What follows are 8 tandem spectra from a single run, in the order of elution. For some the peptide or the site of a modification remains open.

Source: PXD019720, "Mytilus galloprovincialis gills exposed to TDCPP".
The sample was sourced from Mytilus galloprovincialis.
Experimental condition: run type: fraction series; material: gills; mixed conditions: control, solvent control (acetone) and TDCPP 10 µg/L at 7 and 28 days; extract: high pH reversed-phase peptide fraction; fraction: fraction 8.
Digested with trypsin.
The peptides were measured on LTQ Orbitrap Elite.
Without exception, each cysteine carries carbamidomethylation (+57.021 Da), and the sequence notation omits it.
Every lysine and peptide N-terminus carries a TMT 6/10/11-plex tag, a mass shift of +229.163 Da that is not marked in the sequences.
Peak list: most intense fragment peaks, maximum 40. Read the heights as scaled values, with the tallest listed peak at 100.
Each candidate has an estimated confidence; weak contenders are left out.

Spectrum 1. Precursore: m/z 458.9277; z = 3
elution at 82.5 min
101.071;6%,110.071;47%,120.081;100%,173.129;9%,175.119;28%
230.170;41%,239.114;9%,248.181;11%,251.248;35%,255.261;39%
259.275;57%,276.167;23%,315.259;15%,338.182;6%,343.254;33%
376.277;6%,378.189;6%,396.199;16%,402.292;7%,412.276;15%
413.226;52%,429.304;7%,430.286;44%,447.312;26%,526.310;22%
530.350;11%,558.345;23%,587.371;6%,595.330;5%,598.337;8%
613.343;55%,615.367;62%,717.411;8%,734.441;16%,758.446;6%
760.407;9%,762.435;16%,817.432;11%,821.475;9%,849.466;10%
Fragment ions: 175.119 [y1 +R]; 276.167 [y2 +T]; 413.226 [y3 +H]; 526.310 [y4 +I]; 613.343 [y5 +S]; 760.407 [y6 +F]; 817.432 [y7 +G]; 343.254 [b1 +L]; 430.286 [b2 +S]; 558.345 [b3 +Q]; 615.367 [b4 +G]; 762.435 [b5 +F]; 849.466 [b6 +S]; 396.199 [y3-NH3]; 595.330 [y5-H2O]; 412.276 [b2-H2O]; 598.337 [b4-NH3]; 315.259 [a1]; 402.292 [a2]; 530.350 [a3]; 587.371 [a4]; 734.441 [a5]; 821.475 [a6]; 239.114 [int HT]; 338.182 [int SIH]; 101.071 [immonium Q]; 110.071 [immonium H]; 120.081 [immonium F]; 230.170 [cleaved tag]
Best match: LSQGFSIHTR (0.99)
Modified residues: only the fixed ones
Molecular formula: C58[13C]4H100N17[15N]O17
Error: -0.4 ppm
Bonds covered: 9 of 9
Species: Mytilus galloprovincialis

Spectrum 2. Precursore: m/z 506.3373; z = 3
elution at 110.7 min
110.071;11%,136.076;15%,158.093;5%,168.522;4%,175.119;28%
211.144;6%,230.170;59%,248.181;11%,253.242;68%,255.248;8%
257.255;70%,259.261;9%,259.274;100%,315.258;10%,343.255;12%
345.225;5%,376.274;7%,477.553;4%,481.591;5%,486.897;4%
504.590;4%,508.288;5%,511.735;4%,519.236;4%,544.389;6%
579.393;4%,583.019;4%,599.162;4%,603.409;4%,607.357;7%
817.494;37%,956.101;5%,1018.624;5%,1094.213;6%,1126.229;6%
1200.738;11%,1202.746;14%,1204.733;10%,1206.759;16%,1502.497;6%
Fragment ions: 175.119 [y1 +R]; 345.225 [y3 +AV]; 508.288 [y4 +Y]; 607.357 [y5 +V]; 817.494 [y7 +PL]; 343.255 [b1 +I]; 158.093 [y1-NH3]; 315.258 [a1]; 136.076 [immonium Y]; 230.170 [cleaved tag]
Best match: IKPLVYAVR (0.99)
Modified residues: only the fixed ones
Molecular formula: C67[13C]8H127N15[15N]2O15
Error: -0.4 ppm
Bonds covered: 6 of 8
Species: Mytilus galloprovincialis

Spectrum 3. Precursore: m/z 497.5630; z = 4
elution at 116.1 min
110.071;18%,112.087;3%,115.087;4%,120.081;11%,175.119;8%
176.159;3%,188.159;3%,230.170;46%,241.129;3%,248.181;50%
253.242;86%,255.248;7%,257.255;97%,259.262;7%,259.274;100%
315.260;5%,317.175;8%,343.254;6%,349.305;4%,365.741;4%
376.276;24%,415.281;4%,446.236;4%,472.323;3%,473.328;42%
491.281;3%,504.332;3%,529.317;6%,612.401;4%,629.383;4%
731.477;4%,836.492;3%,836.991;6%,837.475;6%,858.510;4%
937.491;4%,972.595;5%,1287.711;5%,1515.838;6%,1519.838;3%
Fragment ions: 376.276 [y1 +K]; 473.328 [y2 +P]; 365.741 [y4²⁺ +TR]; 972.595 [y6 +LE]; 343.254 [b1 +I]; 415.281 [b3²⁺ +KE]; 629.383 [b6²⁺ +WLE]; 612.401 [y3-NH3]; 315.260 [a1]; 112.087 [immonium R-NH3]; 230.170 [cleaved tag]
Best match: IKEWLETRPK (0.98)
Modified residues: only the fixed ones
Molecular formula: C84[13C]12H158N19[15N]3O22
Error: -0.3 ppm
Bonds covered: 6 of 9
Species: Mytilus galloprovincialis

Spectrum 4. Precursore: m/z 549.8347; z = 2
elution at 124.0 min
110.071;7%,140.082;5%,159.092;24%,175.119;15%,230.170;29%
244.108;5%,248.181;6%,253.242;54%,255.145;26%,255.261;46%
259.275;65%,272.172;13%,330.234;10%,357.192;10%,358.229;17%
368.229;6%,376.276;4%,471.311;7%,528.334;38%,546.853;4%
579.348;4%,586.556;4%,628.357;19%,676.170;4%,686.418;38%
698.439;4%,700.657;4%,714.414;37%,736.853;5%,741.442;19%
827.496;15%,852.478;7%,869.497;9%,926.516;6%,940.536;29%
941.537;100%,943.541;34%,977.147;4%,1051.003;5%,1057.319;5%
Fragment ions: 175.119 [y1 +R]; 272.172 [y2 +P]; 628.357 [y5 +GWL]; 741.442 [y6 +L]; 358.229 [b1 +Q]; 471.311 [b2 +L]; 528.334 [b3 +G]; 714.414 [b4 +W]; 827.496 [b5 +L]; 255.145 [y2-NH3]; 368.229 [y3-NH3]; 330.234 [a1]; 686.418 [a4]; 357.192 [int LGW]; 159.092 [immonium W]; 230.170 [cleaved tag]
Best match: QLGWLPR (0.99)
Modified residues: only the fixed ones
Molecular formula: C49[13C]4H84N13[15N]O11
Error: -0.0 ppm
Bonds covered: 6 of 6
Species: Mytilus galloprovincialis

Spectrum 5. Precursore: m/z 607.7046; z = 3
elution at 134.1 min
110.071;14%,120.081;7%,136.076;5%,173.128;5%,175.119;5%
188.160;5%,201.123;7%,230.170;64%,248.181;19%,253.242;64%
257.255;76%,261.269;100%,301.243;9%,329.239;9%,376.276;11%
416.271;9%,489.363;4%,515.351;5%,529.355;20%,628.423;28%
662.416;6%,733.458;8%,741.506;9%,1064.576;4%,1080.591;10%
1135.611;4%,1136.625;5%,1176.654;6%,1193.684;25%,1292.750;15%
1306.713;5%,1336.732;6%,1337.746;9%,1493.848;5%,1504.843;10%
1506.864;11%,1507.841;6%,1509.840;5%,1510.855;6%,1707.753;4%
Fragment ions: 376.276 [y1 +K]; 1080.591 [y7]; 1193.684 [y8 +L]; 1292.750 [y9 +V]; 329.239 [b1 +V]; 416.271 [b2 +S]; 529.355 [b3 +L]; 628.423 [b4 +V]; 741.506 [b5 +L]; 515.351 [y2-NH3]; 662.416 [y3-NH3]; 733.458 [y4-NH3]; 1176.654 [y8-NH3]; 301.243 [a1]; 120.081 [immonium F]; 230.170 [cleaved tag]
Best match: VSLVLNSEAFRK (0.99)
Modified residues: only the fixed ones
Molecular formula: C77[13C]8H143N19[15N]2O22
Error: -0.3 ppm
Bonds covered: 6 of 11
Species: Mytilus galloprovincialis

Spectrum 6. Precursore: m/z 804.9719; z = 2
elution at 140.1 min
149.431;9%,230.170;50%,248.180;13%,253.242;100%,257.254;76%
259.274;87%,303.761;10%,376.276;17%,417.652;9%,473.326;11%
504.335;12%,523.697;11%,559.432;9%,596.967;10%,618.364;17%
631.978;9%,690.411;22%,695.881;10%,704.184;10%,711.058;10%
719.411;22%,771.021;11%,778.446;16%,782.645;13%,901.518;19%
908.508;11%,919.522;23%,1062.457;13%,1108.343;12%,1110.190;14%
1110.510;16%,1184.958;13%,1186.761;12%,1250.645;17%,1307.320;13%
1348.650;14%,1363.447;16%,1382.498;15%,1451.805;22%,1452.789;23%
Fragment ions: 376.276 [y1 +K]; 504.335 [y2 +Q]; 690.411 [y3 +W]; 618.364 [b4]; 719.411 [b5 +T]; 919.522 [b7 +SI]; 901.518 [b7-H2O]; 230.170 [cleaved tag]
Best match: TSSLTSIWQK (0.85) / something unlisted (0.15)
Modified residues: only the fixed ones
Molecular formula: C67[13C]8H123N15[15N]2O21
Error: +0.2 ppm
Bonds covered: 5 of 9
Species: Mytilus galloprovincialis

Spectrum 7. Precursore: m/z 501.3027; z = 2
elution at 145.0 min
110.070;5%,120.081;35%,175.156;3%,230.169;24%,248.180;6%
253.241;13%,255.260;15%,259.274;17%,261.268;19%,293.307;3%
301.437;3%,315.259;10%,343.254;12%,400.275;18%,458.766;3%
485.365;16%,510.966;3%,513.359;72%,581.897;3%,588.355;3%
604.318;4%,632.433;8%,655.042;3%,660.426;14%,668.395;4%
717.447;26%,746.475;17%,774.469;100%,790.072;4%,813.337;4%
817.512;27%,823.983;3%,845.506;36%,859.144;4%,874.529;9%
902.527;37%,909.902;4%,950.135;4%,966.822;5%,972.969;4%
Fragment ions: none
Best match: no confident match

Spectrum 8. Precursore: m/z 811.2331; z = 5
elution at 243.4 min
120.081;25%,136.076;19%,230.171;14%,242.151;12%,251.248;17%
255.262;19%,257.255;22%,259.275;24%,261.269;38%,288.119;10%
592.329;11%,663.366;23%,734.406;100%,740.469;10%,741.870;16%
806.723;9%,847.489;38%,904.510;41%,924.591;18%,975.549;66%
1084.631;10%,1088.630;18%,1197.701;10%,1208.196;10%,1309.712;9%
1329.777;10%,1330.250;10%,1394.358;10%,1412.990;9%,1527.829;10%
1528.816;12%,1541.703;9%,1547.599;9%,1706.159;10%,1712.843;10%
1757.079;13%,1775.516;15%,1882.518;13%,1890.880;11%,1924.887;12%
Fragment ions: 740.469 [y4]; 924.591 [y6 +AI]; 1084.631 [y7 +C]; 1197.701 [y8 +L]; 1527.829 [y11 +DTN]; 592.329 [b3 +FQS]; 663.366 [b4 +A]; 734.406 [b5 +A]; 847.489 [b6 +I]; 904.510 [b7 +G]; 975.549 [b8 +A]; 1088.630 [b9 +L]; 242.151 [int LQ]; 288.119 [int EAS]; 120.081 [immonium F]; 136.076 [immonium Y]; 230.171 [cleaved tag]
Best match: FQSAAIGALQEASEAYLVGLFEDTNLCAIHAKR (0.90)
Modified residues: only the fixed ones
Molecular formula: C175[13C]8H289N45[15N]2O54S
Error: +1.2 ppm
Bonds covered: 12 of 32
Species: Mytilus galloprovincialis